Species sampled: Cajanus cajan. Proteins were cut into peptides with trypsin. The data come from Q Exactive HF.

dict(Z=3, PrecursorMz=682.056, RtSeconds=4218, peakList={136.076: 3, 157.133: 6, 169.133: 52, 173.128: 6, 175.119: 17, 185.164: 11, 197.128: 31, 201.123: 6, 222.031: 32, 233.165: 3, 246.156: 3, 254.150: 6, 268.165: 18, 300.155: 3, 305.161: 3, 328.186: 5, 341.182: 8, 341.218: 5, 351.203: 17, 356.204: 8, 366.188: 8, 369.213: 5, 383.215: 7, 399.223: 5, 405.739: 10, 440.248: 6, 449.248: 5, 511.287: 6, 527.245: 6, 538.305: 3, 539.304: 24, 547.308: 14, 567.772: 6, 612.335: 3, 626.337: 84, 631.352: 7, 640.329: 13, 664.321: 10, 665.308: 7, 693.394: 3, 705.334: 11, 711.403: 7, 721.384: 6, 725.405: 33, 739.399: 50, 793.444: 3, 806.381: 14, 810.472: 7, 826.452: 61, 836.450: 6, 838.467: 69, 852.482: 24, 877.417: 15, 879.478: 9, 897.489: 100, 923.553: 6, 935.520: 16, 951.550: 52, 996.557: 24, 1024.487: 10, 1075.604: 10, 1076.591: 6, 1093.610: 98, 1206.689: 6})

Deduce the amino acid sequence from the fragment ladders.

Charge 3+ and m/z 682.056 put the neutral mass of the precursor at 2043.146 Da.

Series: y; read from: C-terminus; start: water plus a proton (19.018):
y1 175.119: +156.101 = R
y2 246.156: +71.037 = A
y3 383.215: +137.059 = H
y 539.304: +156.089 = a gap that could be R, or G + V
y 626.337: +87.033 = S
y 725.405: +99.068 = V
y 826.452: +101.047 = T
y 897.489: +71.037 = A
y 996.557: +99.068 = V
y 1093.610: +97.053 = P
y 1206.689: +113.079 = L/I
Taking the last y ion from MH+ leaves 837.46 = a gap (residues unknown)

Here is the b series, read from the N-terminus and starting from a proton (1.007):
b2 197.128: +196.121 = a gap that could be P + V
b4 440.248: +243.120 = a gap that could be D + K, or G + W, or R + S
b5 511.287: +71.039 = A
b7 739.399: +228.112 = a gap that could be D + L/I, or E + V, or M + P
b8 838.467: +99.068 = V
b9 951.550: +113.083 = L/I

What the steps support is [196.121 Da][243.120 Da]A[228.112 Da]VLPVATVS[156.089 Da]HAR; they leave the rest open. I and L are not distinguished.

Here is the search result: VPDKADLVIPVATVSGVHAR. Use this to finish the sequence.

The gap of 196.121 is VP, calculated 196.121.
The gap of 243.120 is DK, calculated 243.122.
The gap of 228.112 is DL, calculated 228.111.
The gap of 156.089 is GV, calculated 156.090.
Whole peptide: calculated 2043.148 Da, measured 2043.146.

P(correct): 0.99
Fragment assignments: a2+ (169.133), internal TV-CO (173.128), y1+ (175.119), b2+ (197.128), internal TV (201.123), y2+ (246.156), internal PVA (268.165), internal ADL (300.155), y6-NH3++ (305.161), internal DLV (328.186), internal PDK (341.182), y3-NH3+ (366.188), internal PVAT (369.213), y3+ (383.215), internal ADLV (399.223), b4+ (440.248), y9++ (449.248), b5+ (511.287), internal PDKAD (527.245), y11-H2O++ (538.305), y5+ (539.304), y11++ (547.308), y6+ (626.337), internal PDKADL (640.329), a7+ (711.403), b7-H2O+ (721.384), y7+ (725.405), b7+ (739.399), a8+ (810.472), y8+ (826.452), b8+ (838.467), y9-H2O+ (879.478), y9+ (897.489), a9+ (923.553), b19++ (935.520), b9+ (951.550), y10+ (996.557), y11-H2O+ (1075.604), y11-NH3+ (1076.591), y11+ (1093.610), y12+ (1206.689)